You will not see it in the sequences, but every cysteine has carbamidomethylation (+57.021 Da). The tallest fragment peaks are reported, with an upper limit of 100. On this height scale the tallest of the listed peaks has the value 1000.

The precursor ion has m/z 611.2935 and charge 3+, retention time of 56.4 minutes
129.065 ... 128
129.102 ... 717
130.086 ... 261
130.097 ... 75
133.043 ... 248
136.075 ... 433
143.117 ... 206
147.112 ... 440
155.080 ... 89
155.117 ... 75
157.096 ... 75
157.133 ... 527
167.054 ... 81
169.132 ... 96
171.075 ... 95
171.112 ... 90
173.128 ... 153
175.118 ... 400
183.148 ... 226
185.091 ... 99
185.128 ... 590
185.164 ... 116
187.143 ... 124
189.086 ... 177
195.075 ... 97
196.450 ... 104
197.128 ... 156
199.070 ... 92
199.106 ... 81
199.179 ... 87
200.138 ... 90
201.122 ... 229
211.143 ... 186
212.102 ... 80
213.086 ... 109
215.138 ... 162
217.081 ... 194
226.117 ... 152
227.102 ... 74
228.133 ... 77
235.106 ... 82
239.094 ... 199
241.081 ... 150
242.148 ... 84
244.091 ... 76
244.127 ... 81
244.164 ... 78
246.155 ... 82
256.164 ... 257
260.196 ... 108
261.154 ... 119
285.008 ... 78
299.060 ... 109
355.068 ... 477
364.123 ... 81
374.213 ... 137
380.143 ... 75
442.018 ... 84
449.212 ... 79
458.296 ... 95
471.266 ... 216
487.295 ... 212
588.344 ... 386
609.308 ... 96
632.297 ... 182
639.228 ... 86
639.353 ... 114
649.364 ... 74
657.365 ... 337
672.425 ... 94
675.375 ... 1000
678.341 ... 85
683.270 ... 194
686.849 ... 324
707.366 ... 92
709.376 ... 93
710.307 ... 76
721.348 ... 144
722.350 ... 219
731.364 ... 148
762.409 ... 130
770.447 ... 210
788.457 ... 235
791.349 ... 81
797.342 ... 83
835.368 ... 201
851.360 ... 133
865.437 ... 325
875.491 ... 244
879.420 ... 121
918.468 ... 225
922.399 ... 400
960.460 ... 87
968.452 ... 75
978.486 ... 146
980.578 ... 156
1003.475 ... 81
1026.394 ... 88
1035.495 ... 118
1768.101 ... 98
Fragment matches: y6 (675.375); y1 (175.118); y5 (588.344); y6-H2O (657.365); imm(C(cam)) (133.043); y8 (875.491); y7 (788.457); y4 (487.295); y7-H2O (770.447); y3 (374.213); b9-H2O (1026.394); b7 (797.342); y2 (246.155); b3-NH3 (364.123); b6 (710.307)
Possible sequences:
#1 QHDLSESCSLSTLQAR, 0.99
PTMs: only the fixed ones; Elemental formula: C73H122N24O29S; Monoisotopic mass: 1830.8530 Da; Error: +3.1 ppm; Bond coverage: 10 of 15; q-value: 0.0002; Source protein: VPS37A subunit of ESCRT-I (VPS37A, A0A671U0C2); Protein's organism: Sparus aurata; Order taken from the database: Q1-E6

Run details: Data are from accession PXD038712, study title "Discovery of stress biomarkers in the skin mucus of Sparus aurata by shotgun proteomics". The sample is from Sparus aurata. Experimental condition: material: skin mucus; treatment: hypoxia. The digest was prepared with trypsin. Acquired on Q Exactive.